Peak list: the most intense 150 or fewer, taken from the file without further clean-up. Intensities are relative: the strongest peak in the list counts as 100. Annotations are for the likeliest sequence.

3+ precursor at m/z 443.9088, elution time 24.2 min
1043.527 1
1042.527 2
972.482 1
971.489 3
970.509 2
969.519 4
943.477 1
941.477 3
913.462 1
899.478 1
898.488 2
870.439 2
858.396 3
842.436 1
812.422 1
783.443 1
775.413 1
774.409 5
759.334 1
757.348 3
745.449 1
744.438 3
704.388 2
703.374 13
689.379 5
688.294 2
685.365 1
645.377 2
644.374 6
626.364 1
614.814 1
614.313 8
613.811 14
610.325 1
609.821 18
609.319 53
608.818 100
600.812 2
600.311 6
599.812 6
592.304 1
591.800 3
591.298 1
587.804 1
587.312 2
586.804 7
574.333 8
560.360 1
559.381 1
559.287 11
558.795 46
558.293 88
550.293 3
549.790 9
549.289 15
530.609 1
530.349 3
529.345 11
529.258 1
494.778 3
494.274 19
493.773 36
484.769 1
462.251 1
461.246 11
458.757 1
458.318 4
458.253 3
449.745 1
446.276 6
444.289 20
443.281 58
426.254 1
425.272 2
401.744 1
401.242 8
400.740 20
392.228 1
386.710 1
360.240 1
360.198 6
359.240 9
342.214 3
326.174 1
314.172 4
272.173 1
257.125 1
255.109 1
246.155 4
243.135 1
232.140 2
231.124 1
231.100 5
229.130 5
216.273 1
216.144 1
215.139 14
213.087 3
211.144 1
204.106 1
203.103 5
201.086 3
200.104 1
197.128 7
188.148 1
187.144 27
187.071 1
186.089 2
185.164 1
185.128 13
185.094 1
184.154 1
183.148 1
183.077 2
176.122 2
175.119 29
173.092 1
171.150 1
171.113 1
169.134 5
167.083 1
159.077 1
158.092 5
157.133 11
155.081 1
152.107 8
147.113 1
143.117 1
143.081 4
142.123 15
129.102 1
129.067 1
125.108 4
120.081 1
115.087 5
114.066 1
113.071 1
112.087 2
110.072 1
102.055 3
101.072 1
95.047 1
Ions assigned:
175.119: y1+ +R
246.155: y2+ +A
359.240: y3+ +L
529.345: y5+ +AV
644.374: y6+ +D
400.740: y7++ +R
458.253: y8++ +D
493.773: y9++ +A
558.293: y10++ +E
608.818: y11++ +T
215.139: b2+ +LT
158.092: y1-NH3+
229.130: y2-NH3+
342.214: y3-NH3+
626.364: y6-H2O+
783.443: y7-NH3+
392.228: y7-NH3++
449.745: y8-NH3++
969.519: y9-NH3+
484.769: y9-H2O++
549.289: y10-H2O++
599.812: y11-H2O++
197.128: b2-H2O+
326.174: b3-H2O+
187.144: a2+
143.117: int. AV-CO
157.133: int. LA-CO
159.077: int. AD-CO
171.113: int. AV
173.092: int. EA-CO
183.077: int. EA-H2O
185.128: int. LA
187.071: int. AD
201.086: int. EA
203.103: int. TE-CO
213.087: int. TE-H2O
231.100: int. TE
102.055: imm(E)
112.087: imm(R-NH3)
176.122: y1+ isotope
188.148: a2+ isotope
204.106: int. TE-CO isotope
216.144: b2+ isotope
360.240: y3+ isotope
401.242: y7++ isotope
401.744: y7++ 2nd isotope
458.757: y8++ isotope
494.274: y9++ isotope
494.778: y9++ 2nd isotope
530.349: y5+ isotope
549.790: y10-H2O++ isotope
550.293: y10-H2O++ 2nd isotope
558.795: y10++ isotope
600.311: y11-H2O++ isotope
600.812: y11-H2O++ 2nd isotope
609.319: y11++ isotope
609.821: y11++ 2nd isotope
610.325: y11++ 3rd isotope
645.377: y6+ isotope
Top hit: LTEADRDAVLAR
Confidence in the match: 99%
Calculated mass: 1328.7048 Da; Precursor mass error: -0.2 ppm; Share of listed intensity explained: 68%; Bonds covered: 10 of 11; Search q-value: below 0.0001; Species: Frankia alni; Measured neutral mass: 1328.705 Da; Order not shown by the fragments: A8-V9

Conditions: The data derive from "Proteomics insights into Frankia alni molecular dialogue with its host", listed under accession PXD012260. Organism: Frankia alni ACN14a. Sample conditions: strain: ACN14a. Digested with trypsin. MS/MS acquired on Q Exactive.